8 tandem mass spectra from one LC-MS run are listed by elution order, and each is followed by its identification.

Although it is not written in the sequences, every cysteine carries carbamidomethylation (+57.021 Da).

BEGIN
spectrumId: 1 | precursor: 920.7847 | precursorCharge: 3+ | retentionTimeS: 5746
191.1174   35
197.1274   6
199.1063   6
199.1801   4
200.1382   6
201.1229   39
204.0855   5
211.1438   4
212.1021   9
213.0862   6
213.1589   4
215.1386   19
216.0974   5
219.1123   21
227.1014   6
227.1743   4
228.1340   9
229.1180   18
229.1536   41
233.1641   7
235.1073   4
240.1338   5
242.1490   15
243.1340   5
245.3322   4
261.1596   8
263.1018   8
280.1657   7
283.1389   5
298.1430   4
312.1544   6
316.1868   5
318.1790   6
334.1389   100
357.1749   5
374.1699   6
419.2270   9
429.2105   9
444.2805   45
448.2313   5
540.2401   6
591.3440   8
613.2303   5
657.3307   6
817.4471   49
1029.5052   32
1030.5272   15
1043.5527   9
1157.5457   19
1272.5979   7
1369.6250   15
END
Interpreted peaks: [(444.2805, "y_4"), (591.3440, "y_5 +F"), (817.4471, "y_7 +PE"), (1029.5052, "y_9 +PD"), (1157.5457, "y_20(2+)"), (219.1123, "b_2 +AF"), (334.1389, "b_3 +D"), (229.1536, "y_2-NH3"), (429.2105, "b_4-H2O"), (191.1174, "a_2"), (199.1063, "int. PT"), (201.1229, "int. TV"), (213.0862, "int. DP"), (227.1014, "int. PE"), (229.1180, "int. DL"), (235.1073, "int. YA"), (242.1490, "int. LQ"), (263.1018, "int. FD"), (357.1749, "int. DLQ"), (374.1699, "int. PEF")]
Peptide: AFDLQPPYAVEEQKDPDPEFPTVK
Assignment confidence: good

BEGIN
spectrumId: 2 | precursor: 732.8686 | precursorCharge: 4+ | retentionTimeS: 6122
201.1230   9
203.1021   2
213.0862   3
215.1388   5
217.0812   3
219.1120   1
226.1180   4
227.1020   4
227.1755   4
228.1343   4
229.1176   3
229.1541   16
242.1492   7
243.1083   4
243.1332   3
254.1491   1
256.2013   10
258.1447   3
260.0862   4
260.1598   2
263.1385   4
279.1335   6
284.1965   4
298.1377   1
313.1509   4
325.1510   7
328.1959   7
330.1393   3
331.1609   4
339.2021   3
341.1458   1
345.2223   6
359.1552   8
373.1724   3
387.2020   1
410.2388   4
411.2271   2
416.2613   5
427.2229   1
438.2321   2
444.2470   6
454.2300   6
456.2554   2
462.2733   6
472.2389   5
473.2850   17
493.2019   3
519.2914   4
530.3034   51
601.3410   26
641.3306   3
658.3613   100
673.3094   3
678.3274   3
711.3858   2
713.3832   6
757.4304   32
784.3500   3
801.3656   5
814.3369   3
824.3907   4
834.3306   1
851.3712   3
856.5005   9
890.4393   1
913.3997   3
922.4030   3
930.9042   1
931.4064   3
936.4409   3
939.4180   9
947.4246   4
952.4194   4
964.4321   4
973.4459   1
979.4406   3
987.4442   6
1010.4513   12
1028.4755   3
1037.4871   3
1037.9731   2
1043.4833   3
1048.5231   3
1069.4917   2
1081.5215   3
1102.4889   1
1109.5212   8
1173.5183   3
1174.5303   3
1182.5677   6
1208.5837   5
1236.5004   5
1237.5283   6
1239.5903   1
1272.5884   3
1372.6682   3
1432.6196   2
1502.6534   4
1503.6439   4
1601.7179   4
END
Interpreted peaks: [(345.2223, "y_3 +GLR"), (416.2613, "y_4 +A"), (473.2850, "y_5 +G"), (530.3034, "y_6 +G"), (601.3410, "y_7 +A"), (658.3613, "y_8 +G"), (757.4304, "y_9 +V"), (856.5005, "y_10 +V"), (201.1230, "b_2 +IS"), (373.1724, "b_4 +DG"), (472.2389, "b_5 +V"), (673.3094, "b_7 +SN"), (801.3656, "b_8 +Q"), (964.4321, "b_9 +Y"), (987.4442, "b_18(2+)"), (328.1959, "y_3-NH3"), (456.2554, "y_5-NH3"), (641.3306, "y_8-NH3"), (298.1377, "b_3-H2O"), (454.2300, "b_5-H2O"), (784.3500, "b_8-NH3"), (1043.4833, "b_10-H2O"), (1028.4755, "b_19-NH3(2+)"), (444.2470, "a_5"), (936.4409, "a_9"), (228.1343, "int. VGA"), (242.1492, "int. AGL"), (243.1083, "int. NQ"), (260.0862, "int. SDG"), (330.1393, "int. SNQ"), (359.1552, "int. SDGV"), (493.2019, "int. SNQY")]
Peptide: ISDGVSNQYPVVDHEFDAVVVGAGGAGLR
Assignment confidence: firm

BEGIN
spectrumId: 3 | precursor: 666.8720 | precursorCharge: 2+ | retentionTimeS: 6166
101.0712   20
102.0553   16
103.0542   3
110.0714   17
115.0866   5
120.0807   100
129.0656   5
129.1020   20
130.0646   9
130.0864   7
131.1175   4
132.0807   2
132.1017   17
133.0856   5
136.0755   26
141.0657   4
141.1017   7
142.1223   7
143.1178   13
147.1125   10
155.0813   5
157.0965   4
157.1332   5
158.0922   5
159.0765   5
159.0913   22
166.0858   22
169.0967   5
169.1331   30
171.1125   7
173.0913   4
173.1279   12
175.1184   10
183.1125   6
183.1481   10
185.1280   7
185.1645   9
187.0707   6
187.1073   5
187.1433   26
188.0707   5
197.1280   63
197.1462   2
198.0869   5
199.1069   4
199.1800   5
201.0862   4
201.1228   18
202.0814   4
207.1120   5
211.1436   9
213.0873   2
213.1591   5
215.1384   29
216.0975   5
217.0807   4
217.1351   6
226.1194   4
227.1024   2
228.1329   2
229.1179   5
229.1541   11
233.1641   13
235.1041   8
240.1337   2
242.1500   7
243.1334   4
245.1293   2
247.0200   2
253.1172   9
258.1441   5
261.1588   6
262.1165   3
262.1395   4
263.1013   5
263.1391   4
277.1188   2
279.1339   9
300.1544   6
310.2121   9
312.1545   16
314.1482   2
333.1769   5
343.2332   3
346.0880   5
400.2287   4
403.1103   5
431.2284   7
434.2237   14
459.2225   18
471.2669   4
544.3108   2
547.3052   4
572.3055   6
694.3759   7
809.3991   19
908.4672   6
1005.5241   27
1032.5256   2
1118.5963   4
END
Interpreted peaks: [(147.1125, "y_1 +K"), (262.1395, "y_2 +D"), (333.1769, "y_3 +A"), (434.2237, "y_4 +T"), (547.3052, "y_5 +I"), (694.3759, "y_6 +F"), (809.3991, "y_7 +D"), (908.4672, "y_8 +V"), (1005.5241, "y_9 +P"), (215.1384, "b_2 +IT"), (129.1020, "y_1-H2O"), (130.0864, "y_1-NH3"), (197.1280, "b_2-H2O"), (310.2121, "b_3-H2O"), (187.1433, "a_2"), (312.1545, "int. PVD"), (459.2225, "int. PVDF"), (572.3055, "int. PVDFI"), (120.0807, "imm F")]
Peptide: ITLPVDFITADK
Assignment confidence: firm

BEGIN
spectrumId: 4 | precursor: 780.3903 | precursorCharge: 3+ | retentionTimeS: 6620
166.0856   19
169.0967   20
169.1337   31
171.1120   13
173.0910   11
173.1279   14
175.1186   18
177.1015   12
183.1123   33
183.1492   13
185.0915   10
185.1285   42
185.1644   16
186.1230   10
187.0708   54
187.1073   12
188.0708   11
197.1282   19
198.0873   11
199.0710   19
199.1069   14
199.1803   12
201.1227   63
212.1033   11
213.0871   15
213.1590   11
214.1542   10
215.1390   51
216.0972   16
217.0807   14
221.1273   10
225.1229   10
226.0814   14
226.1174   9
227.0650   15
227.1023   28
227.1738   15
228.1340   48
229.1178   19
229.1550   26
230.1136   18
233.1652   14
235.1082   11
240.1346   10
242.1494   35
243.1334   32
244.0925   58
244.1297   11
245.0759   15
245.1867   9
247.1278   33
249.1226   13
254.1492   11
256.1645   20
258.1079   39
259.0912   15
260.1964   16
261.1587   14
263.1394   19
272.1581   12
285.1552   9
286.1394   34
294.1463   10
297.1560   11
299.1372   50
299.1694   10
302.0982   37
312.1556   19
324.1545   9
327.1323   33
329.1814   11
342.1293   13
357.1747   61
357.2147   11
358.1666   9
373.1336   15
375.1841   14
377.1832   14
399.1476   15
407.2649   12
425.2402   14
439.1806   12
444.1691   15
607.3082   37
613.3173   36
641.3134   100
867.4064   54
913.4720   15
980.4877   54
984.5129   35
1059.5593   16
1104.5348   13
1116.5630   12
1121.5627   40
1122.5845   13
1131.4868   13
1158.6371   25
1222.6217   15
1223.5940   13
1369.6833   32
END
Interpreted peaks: [(260.1964, "y_2 +LK"), (407.2649, "y_3 +F"), (913.4720, "y_8"), (984.5129, "y_9 +A"), (1121.5627, "y_10 +H"), (1222.6217, "y_11 +T"), (1369.6833, "y_12 +F"), (258.1079, "b_3 +AGE"), (373.1336, "b_4 +D"), (444.1691, "b_5 +A"), (1104.5348, "y_10-NH3"), (230.1136, "a_3")]
Peptide: AGEDAVLQSVFTHAGGQYTFLK
Assignment confidence: good

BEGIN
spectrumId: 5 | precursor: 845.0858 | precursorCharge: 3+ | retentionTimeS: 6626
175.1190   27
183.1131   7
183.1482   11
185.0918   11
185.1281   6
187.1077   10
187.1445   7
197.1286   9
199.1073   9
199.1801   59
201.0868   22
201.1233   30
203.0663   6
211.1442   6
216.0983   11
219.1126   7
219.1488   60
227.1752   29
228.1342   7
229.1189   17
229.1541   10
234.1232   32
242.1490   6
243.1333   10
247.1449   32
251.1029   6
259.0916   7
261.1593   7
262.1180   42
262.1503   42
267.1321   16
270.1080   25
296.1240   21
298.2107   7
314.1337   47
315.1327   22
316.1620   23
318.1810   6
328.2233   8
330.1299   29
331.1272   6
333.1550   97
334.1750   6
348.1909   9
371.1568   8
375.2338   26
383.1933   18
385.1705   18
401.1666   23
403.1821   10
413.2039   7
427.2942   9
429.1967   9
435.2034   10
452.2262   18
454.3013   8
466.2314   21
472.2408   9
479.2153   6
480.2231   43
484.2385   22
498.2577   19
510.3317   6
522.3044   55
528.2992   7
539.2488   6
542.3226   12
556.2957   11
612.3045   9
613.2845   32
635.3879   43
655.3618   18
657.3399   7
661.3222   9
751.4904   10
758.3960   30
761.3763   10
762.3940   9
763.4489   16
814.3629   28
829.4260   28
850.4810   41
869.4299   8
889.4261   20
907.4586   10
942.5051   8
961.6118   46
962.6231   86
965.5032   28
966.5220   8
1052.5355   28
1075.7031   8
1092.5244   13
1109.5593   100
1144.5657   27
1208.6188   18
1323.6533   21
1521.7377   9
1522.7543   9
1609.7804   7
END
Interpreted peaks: [(175.1190, "y_1 +R"), (262.1503, "y_2 +S"), (375.2338, "y_3 +I"), (522.3044, "y_4 +F"), (635.3879, "y_5 +I"), (763.4489, "y_6 +Q"), (850.4810, "y_7 +S"), (965.5032, "y_8 +D"), (1052.5355, "y_9 +S"), (1208.6188, "y_11 +VG"), (1323.6533, "y_12 +D"), (1521.7377, "y_14 +PT"), (761.3763, "y_14(2+)"), (247.1449, "b_2 +FV"), (334.1750, "b_3 +S"), (762.3940, "b_7"), (1109.5593, "b_10 +YSP"), (1092.5244, "y_10-NH3"), (316.1620, "b_3-H2O"), (907.4586, "b_8-H2O"), (219.1488, "a_2"), (296.1240, "int. PTD-H2O"), (314.1337, "int. PTD"), (331.1272, "int. DSQ"), (348.1909, "int. FIS"), (401.1666, "int. SPTD"), (403.1821, "int. SISD"), (413.2039, "int. PTDV"), (479.2153, "int. SDLY")]
Peptide: FVSISDLYSPTDVGSDSQIFISR
Assignment confidence: firm

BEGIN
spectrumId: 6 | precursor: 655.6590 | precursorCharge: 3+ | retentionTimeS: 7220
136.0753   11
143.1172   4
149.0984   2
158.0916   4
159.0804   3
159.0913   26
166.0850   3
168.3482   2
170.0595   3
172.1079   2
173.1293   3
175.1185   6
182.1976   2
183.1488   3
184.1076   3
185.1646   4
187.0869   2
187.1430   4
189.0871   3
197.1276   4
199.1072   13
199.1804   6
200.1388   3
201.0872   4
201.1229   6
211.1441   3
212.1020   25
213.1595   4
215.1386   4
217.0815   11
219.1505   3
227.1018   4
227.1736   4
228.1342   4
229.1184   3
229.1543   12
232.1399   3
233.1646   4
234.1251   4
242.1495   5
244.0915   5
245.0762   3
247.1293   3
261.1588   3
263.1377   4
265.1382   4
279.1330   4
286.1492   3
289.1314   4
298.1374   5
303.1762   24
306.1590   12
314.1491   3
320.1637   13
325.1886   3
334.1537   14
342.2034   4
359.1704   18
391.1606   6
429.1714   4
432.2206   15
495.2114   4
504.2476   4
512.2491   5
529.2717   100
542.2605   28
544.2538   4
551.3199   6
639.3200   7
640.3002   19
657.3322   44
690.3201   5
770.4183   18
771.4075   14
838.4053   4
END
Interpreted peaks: [(175.1185, "y_1 +R"), (232.1399, "y_2 +G"), (303.1762, "y_3 +A"), (432.2206, "y_4 +E"), (529.2717, "y_5 +P"), (265.1382, "y_5(2+)"), (657.3322, "y_6 +Q"), (770.4183, "y_7 +I"), (334.1537, "b_2 +WF"), (690.3201, "b_5 +INE"), (158.0916, "y_1-NH3"), (286.1492, "y_3-NH3"), (512.2491, "y_5-NH3"), (639.3200, "y_6-H2O"), (640.3002, "y_6-NH3"), (320.1637, "y_6-H2O(2+)"), (544.2538, "b_4-NH3"), (306.1590, "a_2"), (184.1076, "int. PN-CO"), (199.1072, "int. PE-CO"), (200.1388, "int. IN-CO"), (201.0872, "int. EA"), (212.1020, "int. PN"), (227.1018, "int. PE"), (228.1342, "int. IN"), (233.1646, "int. FI-CO"), (242.1495, "int. IQ"), (244.0915, "int. NE"), (261.1588, "int. FI"), (298.1374, "int. PEA"), (359.1704, "int. FPN"), (391.1606, "int. NEF"), (504.2476, "int. FINE"), (159.0913, "imm W")]
Peptide: WFINEFPNFIQPEAGR
Assignment confidence: firm

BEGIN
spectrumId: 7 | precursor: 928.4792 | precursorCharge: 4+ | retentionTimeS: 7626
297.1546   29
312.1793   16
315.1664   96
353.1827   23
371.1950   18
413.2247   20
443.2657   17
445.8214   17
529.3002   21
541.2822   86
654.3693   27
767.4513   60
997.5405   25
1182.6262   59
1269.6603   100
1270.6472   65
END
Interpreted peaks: [(312.1793, "y_2 +HR"), (413.2247, "y_3 +T"), (541.2822, "y_4 +Q"), (654.3693, "y_5 +I"), (767.4513, "y_6 +L"), (997.5405, "y_8 +TE"), (371.1950, "y_9(3+) +N"), (1182.6262, "y_10 +A"), (1269.6603, "y_11 +S"), (315.1664, "b_3 +LSN"), (529.3002, "b_5 +LT"), (297.1546, "b_3-H2O")]
Peptide: LSNLTSSLSDQIISHLFSQQELSANTELIQTHR
Assignment confidence: good

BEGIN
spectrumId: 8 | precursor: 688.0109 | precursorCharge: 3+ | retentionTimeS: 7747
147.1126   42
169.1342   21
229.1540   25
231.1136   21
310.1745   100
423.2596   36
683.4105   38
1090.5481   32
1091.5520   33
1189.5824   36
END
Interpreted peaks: [(147.1126, "y_1 +K"), (310.1745, "y_2 +Y"), (423.2596, "y_3 +L"), (683.4105, "y_5 +FL"), (1090.5481, "y_8 +YED"), (1091.5520, "y_8 isotope")]
Peptide: NGPVEGAFTVYEDFLLYK
Assignment confidence: good

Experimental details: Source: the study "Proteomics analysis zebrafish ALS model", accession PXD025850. Sampled organism(s): Danio rerio. Conditions of this sample: material: whole larvae; time: 6 days post fertilization. Enzyme: trypsin. These spectra were measured on Q Exactive.